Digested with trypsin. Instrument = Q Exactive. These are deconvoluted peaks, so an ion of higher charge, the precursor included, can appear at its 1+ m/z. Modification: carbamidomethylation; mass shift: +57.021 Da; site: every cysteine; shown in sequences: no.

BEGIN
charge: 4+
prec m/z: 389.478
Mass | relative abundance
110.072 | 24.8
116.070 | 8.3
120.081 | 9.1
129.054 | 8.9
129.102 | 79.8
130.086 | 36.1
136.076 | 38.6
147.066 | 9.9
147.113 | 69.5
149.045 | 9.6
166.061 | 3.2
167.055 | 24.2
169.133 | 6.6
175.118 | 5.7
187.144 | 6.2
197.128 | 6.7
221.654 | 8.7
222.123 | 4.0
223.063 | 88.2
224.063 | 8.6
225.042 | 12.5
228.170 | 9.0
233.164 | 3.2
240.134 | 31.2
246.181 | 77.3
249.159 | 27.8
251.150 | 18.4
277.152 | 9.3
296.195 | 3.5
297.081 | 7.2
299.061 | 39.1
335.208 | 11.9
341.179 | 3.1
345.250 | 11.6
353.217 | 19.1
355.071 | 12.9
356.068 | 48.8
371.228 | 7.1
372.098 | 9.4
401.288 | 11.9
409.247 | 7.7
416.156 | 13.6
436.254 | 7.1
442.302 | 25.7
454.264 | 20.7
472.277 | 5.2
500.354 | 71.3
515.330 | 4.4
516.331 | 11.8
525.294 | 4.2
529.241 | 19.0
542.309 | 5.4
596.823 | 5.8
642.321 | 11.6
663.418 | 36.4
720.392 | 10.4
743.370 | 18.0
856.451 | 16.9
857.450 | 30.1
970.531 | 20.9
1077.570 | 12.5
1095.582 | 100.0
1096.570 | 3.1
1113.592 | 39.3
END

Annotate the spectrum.
y1 +K: 147.113
y2 +V: 246.181
y3 +V: 345.250
y4 +P: 442.302
y4++: 221.654
y6 +YD: 720.392
y7 +H: 857.450
y8 +L: 970.531
y9++ +L: 542.309
b3 +EKL: 371.228
b4 +T: 472.277
b9: 1113.592
y1-H2O: 129.102
y1-NH3: 130.086
y2-H2O: 228.170
b2-H2O: 240.134
b3-H2O: 353.217
b4-H2O: 454.264
b7-H2O++: 409.247
b9-H2O: 1095.582
b9-NH3: 1096.570
b10-H2O++: 596.823
PV-CO internal: 169.133
PV internal: 197.128
LH internal: 251.150
PVV internal: 296.195
HYD internal: 416.156
LHYD internal: 529.241
imm. H: 110.072
imm. Y: 136.076

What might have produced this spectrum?
* EKLTLLHYDPVVK (0.99)

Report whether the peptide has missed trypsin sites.
1 left uncut: after K2.

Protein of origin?
Large ribosomal subunit protein bL33m (MRPL33, O75394), residues 39 to 51.

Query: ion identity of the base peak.
mz=1095.582; ion=b9-H2O; description=the first 9 residues (EKLTLLHYD), charge 1+ after loss of water

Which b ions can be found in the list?
b3, b4 and b9.